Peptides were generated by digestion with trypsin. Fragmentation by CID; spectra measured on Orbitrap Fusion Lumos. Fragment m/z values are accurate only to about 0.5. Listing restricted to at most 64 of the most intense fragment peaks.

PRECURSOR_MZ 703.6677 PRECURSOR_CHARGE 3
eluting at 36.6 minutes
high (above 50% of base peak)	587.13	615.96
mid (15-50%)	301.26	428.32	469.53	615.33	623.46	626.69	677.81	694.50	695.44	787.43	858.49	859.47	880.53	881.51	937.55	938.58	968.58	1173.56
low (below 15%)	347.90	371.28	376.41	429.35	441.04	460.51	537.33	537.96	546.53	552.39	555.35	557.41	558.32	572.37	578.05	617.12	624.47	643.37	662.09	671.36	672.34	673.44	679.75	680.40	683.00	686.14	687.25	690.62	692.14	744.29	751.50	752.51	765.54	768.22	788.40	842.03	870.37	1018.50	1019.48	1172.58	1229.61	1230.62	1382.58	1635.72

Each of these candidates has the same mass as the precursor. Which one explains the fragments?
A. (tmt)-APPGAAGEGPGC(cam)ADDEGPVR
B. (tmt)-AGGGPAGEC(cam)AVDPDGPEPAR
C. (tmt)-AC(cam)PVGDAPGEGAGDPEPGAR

Select A ((tmt)-APPGAAGEGPGC(cam)ADDEGPVR). Matched b and y ions per candidate: 21 for A, 3 for B and 4 for C.

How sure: near certain
Assigned peaks:
371.28: y3+
428.32: y4+
557.41: y5+
672.34: y6+
787.43: y7+
858.49: y8+
1018.50: y9+
1172.58: y11+
587.13: y11++
1229.61: y12+
615.33: y12++
679.75: y13++
744.29: y15++
301.26: b1+
552.39: b4+
623.46: b5+
694.50: b6+
347.90: b6++
751.50: b7+
376.41: b7++
880.53: b8+
441.04: b8++
937.55: b9+
469.53: b9++
546.53: b11++
626.69: b12++
662.09: b13++
578.05: y11-H2O++
537.33: b11-H2O++
429.35: y4+ iso1
624.47: b5+ iso1
695.44: b6+ iso1
788.40: y7+ iso1